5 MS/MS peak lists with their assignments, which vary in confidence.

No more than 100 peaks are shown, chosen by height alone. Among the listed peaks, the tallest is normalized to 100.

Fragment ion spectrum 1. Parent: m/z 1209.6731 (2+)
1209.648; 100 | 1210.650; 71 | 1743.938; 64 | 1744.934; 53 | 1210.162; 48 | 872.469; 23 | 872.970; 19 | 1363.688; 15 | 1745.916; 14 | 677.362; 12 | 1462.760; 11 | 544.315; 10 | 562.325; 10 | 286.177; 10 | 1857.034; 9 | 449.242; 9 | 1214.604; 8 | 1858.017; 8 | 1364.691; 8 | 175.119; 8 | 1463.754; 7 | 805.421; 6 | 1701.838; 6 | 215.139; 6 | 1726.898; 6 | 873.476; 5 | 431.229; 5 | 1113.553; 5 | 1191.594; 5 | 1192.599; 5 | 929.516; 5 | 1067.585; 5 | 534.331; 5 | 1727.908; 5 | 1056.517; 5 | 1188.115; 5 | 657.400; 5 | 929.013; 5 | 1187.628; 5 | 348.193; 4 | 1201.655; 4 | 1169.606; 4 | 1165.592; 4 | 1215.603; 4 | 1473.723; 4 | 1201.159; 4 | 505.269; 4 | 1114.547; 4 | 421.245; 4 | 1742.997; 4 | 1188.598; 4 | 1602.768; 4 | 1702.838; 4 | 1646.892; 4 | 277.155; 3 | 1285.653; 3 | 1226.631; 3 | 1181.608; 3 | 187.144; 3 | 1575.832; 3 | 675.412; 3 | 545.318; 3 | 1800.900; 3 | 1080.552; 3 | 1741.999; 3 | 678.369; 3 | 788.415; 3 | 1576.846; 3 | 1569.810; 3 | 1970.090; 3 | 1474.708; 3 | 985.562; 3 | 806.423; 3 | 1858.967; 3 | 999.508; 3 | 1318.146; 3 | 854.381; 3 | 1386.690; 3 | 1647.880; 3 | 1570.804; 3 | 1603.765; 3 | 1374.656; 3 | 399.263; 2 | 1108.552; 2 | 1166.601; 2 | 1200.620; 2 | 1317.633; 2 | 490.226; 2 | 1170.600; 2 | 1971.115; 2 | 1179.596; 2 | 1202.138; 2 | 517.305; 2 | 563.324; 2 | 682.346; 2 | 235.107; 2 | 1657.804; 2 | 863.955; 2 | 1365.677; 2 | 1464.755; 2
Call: TLAYLLPAIVHINH(cam)QPYLER (0.65); or TLAYLLPAIVH(cam)INHQPYLER (0.10)
These differ only in where the modification sits.
Ion assignments for the leading candidate: 175.119 [y1], 187.144 [a2], 215.139 [b2], 235.107 [internal-AY], 277.155 [internal-YL], 286.177 [b3], 348.193 [internal-LAY], 421.245 [a4], 431.229 [b4-H2O], 449.242 [b4], 534.331 [a5], 544.315 [b5-H2O], 545.318 [b5-H2O M+1], 562.325 [b5], 563.324 [b5 M+1], 657.400 [b6-H2O], 675.412 [b6], 677.362 [y5], 678.369 [y5 M+1], 682.346 [y10^2+], 788.415 [y12^2+], 805.421 [y6], 806.423 [y6 M+1], 863.955 [y14-NH3^2+], 872.469 [y14^2+], 872.970 [y14^2+ M+1], 873.476 [y14^2+ M+2], 929.013 [y15^2+], 929.516 [y15^2+ M+1], 985.562 [y16^2+], 999.508 [y7], 1113.553 [y8], 1114.547 [y8 M+1], 1201.159 [p-NH3^2+], 1201.655 [p-NH3^2+ M+1], 1226.631 [y9], 1363.688 [y10], 1364.691 [y10 M+1], 1462.760 [y11], 1463.754 [y11 M+1], 1464.755 [y11 M+2], 1575.832 [y12], 1576.846 [y12 M+1], 1646.892 [y13], 1726.898 [y14-NH3], 1727.908 [y14-NH3 M+1], 1741.999 [b15], 1742.997 [b15 M+1], 1743.938 [y14], 1744.934 [y14 M+1], 1857.034 [y15], 1970.090 [y16]

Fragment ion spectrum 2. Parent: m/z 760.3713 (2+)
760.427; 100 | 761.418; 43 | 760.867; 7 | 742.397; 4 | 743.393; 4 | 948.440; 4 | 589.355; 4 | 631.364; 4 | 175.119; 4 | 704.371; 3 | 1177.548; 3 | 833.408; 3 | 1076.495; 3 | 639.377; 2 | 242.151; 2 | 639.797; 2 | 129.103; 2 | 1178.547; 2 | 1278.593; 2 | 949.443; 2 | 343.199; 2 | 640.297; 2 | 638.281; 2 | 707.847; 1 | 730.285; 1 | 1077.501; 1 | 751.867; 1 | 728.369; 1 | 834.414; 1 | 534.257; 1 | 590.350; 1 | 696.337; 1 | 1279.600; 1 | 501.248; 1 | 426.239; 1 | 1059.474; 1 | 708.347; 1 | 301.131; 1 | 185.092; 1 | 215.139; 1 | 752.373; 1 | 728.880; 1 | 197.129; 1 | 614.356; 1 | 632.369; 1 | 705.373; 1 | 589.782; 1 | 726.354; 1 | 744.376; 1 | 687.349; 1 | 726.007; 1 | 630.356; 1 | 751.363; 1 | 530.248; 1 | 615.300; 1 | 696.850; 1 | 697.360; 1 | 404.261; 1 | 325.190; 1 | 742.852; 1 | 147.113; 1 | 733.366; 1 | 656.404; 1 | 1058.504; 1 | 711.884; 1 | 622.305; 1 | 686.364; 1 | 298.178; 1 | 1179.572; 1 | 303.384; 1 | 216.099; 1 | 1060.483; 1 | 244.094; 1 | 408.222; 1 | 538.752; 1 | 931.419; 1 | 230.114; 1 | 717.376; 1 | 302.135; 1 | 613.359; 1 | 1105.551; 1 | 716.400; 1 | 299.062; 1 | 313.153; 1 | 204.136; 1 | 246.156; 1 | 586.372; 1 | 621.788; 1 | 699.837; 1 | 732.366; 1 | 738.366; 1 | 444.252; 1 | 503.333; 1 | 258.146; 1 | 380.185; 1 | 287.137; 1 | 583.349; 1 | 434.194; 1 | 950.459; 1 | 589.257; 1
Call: GALTTQDEN(deam)GQTKR (0.90); or GALTTQDENGQ(deam)TKR (0.10)
These differ only in where the modification sits.
Ion assignments for the leading candidate: 175.119 [y1], 197.129 [internal-LT-H2O], 215.139 [internal-LT], 216.099 [internal-QD-CO], 230.114 [internal-TQ], 242.151 [b3], 244.094 [internal-QD], 287.137 [internal-GQT], 325.190 [b4-H2O], 343.199 [b4], 404.261 [y3], 426.239 [b5-H2O], 444.252 [b5], 538.752 [y9^2+], 639.797 [y11^2+], 640.297 [y11^2+ M+1], 686.364 [y6-H2O], 687.349 [y6-NH3], 696.337 [y12^2+], 704.371 [y6], 705.373 [y6 M+1], 751.363 [p-H2O^2+], 751.867 [p-NH3^2+], 752.373 [p-NH3^2+ M+1], 833.408 [y7], 834.414 [y7 M+1], 931.419 [y8-NH3], 948.440 [y8], 949.443 [y8 M+1], 1059.474 [y9-NH3], 1060.483 [y9-NH3 M+1], 1076.495 [y9], 1077.501 [y9 M+1], 1177.548 [y10], 1178.547 [y10 M+1], 1278.593 [y11], 1279.600 [y11 M+1]

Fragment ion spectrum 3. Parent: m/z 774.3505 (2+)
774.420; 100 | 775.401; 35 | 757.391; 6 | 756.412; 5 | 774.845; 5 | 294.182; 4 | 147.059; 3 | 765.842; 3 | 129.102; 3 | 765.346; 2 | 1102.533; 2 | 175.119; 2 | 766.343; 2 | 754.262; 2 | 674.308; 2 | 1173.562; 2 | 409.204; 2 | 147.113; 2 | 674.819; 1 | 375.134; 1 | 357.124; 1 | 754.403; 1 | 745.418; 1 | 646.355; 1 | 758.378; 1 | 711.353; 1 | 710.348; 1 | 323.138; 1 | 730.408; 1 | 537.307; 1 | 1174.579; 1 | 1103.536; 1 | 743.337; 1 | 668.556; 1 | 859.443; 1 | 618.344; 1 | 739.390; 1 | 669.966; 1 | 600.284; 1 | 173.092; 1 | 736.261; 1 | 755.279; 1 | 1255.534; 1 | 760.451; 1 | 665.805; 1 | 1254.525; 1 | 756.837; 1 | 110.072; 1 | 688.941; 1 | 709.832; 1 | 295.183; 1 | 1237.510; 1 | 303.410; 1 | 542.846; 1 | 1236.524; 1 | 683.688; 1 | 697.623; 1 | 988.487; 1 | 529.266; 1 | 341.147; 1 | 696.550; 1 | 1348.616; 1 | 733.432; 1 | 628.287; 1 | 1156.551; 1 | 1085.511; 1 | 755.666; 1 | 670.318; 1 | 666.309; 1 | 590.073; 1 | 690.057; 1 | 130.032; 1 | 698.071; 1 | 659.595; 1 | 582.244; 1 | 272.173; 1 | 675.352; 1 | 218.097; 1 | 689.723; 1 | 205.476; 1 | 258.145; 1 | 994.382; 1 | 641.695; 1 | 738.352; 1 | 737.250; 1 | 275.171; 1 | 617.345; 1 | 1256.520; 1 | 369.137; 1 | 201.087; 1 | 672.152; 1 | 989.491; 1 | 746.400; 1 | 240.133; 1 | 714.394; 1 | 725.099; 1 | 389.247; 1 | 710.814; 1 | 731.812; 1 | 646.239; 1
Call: EAC(pam)ANENAHKDFK (0.90)
Ion assignments: 110.072 [H immonium], 129.102 [y1-H2O], 147.113 [y1], 173.092 [a2], 201.087 [b2], 294.182 [y2], 295.183 [y2 M+1], 357.124 [b3-H2O], 375.134 [b3], 409.204 [y3], 537.307 [y4], 665.805 [y11-NH3^2+], 666.309 [y11-NH3^2+ M+1], 674.308 [y11^2+], 709.832 [y12^2+], 765.346 [p-H2O^2+], 765.842 [p-NH3^2+], 766.343 [p-NH3^2+ M+1], 859.443 [y7], 988.487 [y8], 989.491 [y8 M+1], 994.382 [b9-NH3], 1085.511 [y9-NH3], 1102.533 [y9], 1103.536 [y9 M+1], 1156.551 [y10-NH3], 1173.562 [y10], 1236.524 [b11-H2O], 1237.510 [b11-NH3], 1254.525 [b11], 1255.534 [b11 M+1]

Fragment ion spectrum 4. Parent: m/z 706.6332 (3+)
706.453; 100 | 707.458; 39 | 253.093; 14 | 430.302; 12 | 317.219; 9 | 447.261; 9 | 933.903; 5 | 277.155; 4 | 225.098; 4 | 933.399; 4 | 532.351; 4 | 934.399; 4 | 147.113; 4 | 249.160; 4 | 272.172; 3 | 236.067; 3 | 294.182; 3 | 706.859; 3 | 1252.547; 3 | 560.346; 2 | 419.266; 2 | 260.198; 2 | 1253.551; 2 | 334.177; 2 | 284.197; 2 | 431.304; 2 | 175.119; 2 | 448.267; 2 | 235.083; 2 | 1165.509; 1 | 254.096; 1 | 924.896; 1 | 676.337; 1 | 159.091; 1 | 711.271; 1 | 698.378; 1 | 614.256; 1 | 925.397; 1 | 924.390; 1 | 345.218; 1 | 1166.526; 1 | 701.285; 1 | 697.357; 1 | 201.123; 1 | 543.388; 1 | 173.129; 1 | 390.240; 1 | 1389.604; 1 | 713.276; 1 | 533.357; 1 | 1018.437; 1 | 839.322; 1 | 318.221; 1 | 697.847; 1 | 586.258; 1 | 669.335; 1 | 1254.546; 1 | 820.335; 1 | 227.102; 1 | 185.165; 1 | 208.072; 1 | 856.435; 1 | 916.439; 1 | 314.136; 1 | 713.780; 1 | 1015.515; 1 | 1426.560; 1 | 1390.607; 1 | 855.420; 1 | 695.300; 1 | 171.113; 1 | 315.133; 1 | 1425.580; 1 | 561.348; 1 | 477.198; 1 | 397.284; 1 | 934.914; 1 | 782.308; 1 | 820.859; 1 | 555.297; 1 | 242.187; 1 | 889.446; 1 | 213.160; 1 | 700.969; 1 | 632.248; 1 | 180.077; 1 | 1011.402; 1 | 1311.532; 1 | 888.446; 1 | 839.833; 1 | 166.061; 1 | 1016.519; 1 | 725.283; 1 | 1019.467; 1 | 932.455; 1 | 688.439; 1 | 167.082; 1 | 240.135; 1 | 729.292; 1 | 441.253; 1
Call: DHPESYHSFM(diox)WNNFFK (0.90)
Ion assignments: 147.113 [y1], 159.091 [W immonium], 225.098 [a2], 235.083 [b2-H2O], 253.093 [b2], 254.096 [b2 M+1], 277.155 [y2-NH3], 294.182 [y2], 314.136 [internal-PES], 441.253 [y3], 477.198 [b8^2+], 555.297 [y4], 614.256 [internal-PESYH], 632.248 [b10^2+], 669.335 [y5], 695.300 [y10^2+], 700.969 [p-NH3^3+], 701.285 [a6], 711.271 [b6-H2O], 725.283 [b11^2+], 729.292 [b6], 782.308 [b12^2+], 839.322 [b13^2+], 855.420 [y6], 924.390 [y14-H2O^2+], 924.896 [y14-H2O^2+ M+1], 925.397 [y14-H2O^2+ M+2], 933.399 [y14^2+], 933.903 [y14^2+ M+1], 934.399 [y14^2+ M+2], 1018.437 [y7], 1165.509 [y8], 1252.547 [y9], 1253.551 [y9 M+1], 1254.546 [y9 M+2], 1389.604 [y10], 1390.607 [y10 M+1]

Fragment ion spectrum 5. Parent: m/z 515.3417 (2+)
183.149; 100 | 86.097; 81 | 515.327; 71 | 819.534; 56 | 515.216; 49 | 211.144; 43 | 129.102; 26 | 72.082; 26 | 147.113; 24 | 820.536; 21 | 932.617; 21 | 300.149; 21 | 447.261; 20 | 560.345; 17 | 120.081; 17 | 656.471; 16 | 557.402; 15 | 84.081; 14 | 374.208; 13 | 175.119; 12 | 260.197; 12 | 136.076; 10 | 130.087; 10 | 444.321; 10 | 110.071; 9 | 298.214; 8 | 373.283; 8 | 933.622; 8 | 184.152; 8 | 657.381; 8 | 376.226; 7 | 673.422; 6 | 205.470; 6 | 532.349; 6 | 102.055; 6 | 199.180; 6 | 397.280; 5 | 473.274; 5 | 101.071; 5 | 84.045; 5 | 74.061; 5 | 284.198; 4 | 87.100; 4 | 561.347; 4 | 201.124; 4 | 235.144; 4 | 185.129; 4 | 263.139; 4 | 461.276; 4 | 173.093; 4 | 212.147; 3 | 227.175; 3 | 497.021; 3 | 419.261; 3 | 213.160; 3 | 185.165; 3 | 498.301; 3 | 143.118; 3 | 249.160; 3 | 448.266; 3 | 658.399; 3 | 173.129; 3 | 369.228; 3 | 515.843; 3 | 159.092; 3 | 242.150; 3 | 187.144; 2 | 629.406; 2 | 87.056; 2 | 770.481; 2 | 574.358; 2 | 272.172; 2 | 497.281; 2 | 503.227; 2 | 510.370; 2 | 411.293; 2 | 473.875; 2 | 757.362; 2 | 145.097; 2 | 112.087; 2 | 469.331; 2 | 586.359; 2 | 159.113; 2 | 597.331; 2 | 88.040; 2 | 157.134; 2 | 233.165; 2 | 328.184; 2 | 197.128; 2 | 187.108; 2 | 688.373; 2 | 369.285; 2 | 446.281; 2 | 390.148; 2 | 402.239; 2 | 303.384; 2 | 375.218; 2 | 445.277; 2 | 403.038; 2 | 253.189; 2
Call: PLYVLALLK (0.99)
Ion assignments: 72.082 [V immonium], 84.081 [K-NH3 immonium], 86.097 [L/I immonium], 87.100 [L/I immonium M+1], 129.102 [y1-H2O], 130.087 [y1-NH3], 136.076 [Y immonium], 147.113 [y1], 157.134 [internal-LA-CO], 183.149 [a2], 184.152 [a2 M+1], 185.129 [internal-LA], 185.165 [internal-VL-CO], 199.180 [internal-LL-CO], 211.144 [b2], 212.147 [b2 M+1], 213.160 [internal-VL], 227.175 [internal-LL], 235.144 [internal-YV-CO], 260.197 [y2], 263.139 [internal-YV], 284.198 [internal-VLA], 298.214 [internal-LAL], 373.283 [y3], 374.208 [b3], 376.226 [internal-LYV], 397.280 [internal-VLAL], 444.321 [y4], 447.261 [internal-YVLA], 448.266 [internal-YVLA M+1], 473.274 [b4], 557.402 [y5], 586.359 [b5], 656.471 [y6], 770.481 [b7], 819.534 [y7], 820.536 [y7 M+1], 932.617 [y8], 933.622 [y8 M+1]

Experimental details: The analysed material came from Homo sapiens. Digestion of the proteins employed trypsin. Data were collected with HCD fragmentation on Q Exactive HF.